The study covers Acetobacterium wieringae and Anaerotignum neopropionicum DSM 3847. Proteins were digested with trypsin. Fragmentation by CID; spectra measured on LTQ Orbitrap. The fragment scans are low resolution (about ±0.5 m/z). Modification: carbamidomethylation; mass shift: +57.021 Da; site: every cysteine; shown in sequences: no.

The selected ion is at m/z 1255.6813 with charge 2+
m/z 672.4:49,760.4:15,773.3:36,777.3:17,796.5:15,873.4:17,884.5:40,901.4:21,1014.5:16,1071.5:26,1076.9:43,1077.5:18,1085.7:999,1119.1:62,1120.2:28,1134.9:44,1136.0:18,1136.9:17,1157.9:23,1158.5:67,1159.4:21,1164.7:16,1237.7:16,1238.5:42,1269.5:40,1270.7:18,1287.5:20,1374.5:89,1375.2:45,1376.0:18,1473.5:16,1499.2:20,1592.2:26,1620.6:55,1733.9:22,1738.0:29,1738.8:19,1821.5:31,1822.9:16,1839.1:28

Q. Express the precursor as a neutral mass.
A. Take the m/z, subtract 1.00728, multiply what remains by 2, and you get 2509.348 Da.

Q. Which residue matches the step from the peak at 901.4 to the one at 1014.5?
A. The distance between the peaks is 113.1, which fits the residue mass of leucine or isoleucine (L/I), 113.1.

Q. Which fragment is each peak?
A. 672.4: y6; 773.3: y7; 901.4: y8; 1014.5: y9; 1071.5: y10; 1158.5: y11; 1374.5: y13; 1620.6: y15; 1733.9: y16; 1085.7: y20(2+); 1738.0: b16; 1839.1: b17; 884.5: y8-NH3; 1269.5: y12-H2O; 760.4: b7-NH3; 1159.4: y11 isotope

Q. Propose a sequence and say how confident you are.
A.
* QLVPPEILFVSESGIQTPEDIAK: 99%

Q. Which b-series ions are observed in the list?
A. b16 and b17.